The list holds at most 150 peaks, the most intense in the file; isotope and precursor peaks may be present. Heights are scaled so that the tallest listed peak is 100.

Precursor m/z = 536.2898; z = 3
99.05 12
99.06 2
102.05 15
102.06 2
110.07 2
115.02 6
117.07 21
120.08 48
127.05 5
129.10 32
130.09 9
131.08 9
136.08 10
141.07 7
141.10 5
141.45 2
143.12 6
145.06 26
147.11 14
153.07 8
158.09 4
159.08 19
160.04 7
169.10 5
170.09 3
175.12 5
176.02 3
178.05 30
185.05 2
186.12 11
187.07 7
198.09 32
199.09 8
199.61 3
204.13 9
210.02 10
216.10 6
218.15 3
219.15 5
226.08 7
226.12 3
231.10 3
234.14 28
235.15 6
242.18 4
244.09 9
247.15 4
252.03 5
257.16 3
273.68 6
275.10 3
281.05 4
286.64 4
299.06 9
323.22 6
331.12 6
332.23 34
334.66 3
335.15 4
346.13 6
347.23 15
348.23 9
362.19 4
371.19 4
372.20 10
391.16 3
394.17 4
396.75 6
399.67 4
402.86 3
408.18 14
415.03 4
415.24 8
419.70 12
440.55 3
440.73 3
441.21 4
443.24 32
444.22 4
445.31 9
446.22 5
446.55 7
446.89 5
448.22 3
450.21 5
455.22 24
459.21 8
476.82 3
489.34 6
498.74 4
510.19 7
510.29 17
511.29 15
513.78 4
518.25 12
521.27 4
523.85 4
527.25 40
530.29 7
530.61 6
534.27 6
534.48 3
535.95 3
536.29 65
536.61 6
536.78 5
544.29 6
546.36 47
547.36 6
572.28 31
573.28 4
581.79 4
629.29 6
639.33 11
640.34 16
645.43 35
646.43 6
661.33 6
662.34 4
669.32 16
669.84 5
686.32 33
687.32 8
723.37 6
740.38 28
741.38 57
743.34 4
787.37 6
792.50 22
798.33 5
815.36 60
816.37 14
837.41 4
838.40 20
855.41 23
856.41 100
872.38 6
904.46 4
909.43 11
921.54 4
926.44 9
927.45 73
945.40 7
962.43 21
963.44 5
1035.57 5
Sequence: RTNAENEFVTIK(+57.02)K
Match probability: 75%
Observed mass: 1605.848 Da
Ions assigned: 147.11 -> y1, 332.23 -> y2, 445.31 -> y3, 546.36 -> y4, 273.68 -> y4^2, 645.43 -> y5, 323.22 -> y5^2, 792.50 -> y6, 396.75 -> y6^2, 921.54 -> y7, 1035.57 -> y8, 372.20 -> b3, 443.24 -> b4, 572.28 -> b5, 286.64 -> b5^2, 686.32 -> b6, 815.36 -> b7, 408.18 -> b7^2, 962.43 -> b8, 129.10 -> y1-H2O, 130.09 -> y1-NH3, 334.66 -> b6-H2O^2, 335.15 -> b6-NH3^2, 798.33 -> b7-NH3, 399.67 -> b7-NH3^2, 945.40 -> b8-NH3, 415.24 -> a4, 544.29 -> a5, 787.37 -> a7, 530.29 -> precursor-H2O^3, 536.29 -> precursor^3, 391.16 -> internal-NEF, 102.05 -> Imm-E, 120.08 -> Imm-F, 547.36 -> y4 13C, 573.28 -> b5 13C, 646.43 -> y5 13C, 687.32 -> b6 13C, 816.37 -> b7 13C, 963.44 -> b8 13C

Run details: Sample source (organism): Mus musculus. Recorded for this sample: material: keratinocytes; genotype: Cre-inducible TurboID-MAP3K1 transgenic. Digested with trypsin. Peptides were fragmented with HCD and the spectra were recorded on Orbitrap Eclipse.